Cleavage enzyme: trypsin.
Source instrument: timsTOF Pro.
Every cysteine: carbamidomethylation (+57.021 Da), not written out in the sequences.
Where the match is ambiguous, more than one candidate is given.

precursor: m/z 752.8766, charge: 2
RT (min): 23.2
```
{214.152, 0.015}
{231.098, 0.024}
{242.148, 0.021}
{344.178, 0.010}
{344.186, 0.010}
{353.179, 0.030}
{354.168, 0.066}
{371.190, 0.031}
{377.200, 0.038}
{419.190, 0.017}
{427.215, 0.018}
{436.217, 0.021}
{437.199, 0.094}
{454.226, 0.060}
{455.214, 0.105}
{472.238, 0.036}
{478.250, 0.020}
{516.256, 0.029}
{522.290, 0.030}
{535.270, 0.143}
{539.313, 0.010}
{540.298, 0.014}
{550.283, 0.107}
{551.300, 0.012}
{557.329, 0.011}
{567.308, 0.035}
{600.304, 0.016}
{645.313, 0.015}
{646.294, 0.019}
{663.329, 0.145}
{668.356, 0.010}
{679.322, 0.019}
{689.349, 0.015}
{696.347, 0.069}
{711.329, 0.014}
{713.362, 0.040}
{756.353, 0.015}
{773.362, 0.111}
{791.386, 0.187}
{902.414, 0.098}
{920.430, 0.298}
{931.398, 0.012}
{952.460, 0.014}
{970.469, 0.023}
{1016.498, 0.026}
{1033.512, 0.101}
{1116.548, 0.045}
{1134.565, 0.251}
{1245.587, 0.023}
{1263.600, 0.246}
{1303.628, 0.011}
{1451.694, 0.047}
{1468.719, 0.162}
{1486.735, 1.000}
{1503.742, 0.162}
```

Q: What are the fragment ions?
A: y3 (377.200), y4 (478.250), y5 (535.270), y6 (663.329), y7 (791.386), y8 (920.430), y9 (1033.512), y10 (1134.565), y11 (1263.600), b2 (242.148), b3 (371.190), b4 (472.238), b8 (970.469), y6-18 (645.313), y6-17 (646.294), y8-18 (902.414), y10-18 (1116.548), y11-18 (1245.587), b3-18 (353.179), b3-17 (354.168), b4-18 (454.226), b4-17 (455.214), b5-18 (567.308), b6-18 (696.347), b8-18 (952.460), a2 (214.152), int. ET (231.098), int. IET (344.178)

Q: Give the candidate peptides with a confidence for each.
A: QIETLEQQGTTEK
Confidence: 0.99
Could also be: none

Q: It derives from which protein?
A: Complement C4-B isoform X1 (c4b, A0A6P6R371, Carassius auratus), residues 1079 to 1091 (shared; other genes: 7).

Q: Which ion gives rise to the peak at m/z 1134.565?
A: You are looking at y10 at m/z 1134.565, which corresponds to the last 10 residues (TLEQQGTTEK), charge 1+.

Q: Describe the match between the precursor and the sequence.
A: The calculated value is m/z 752.8781, and the resulting error is -2.0 ppm.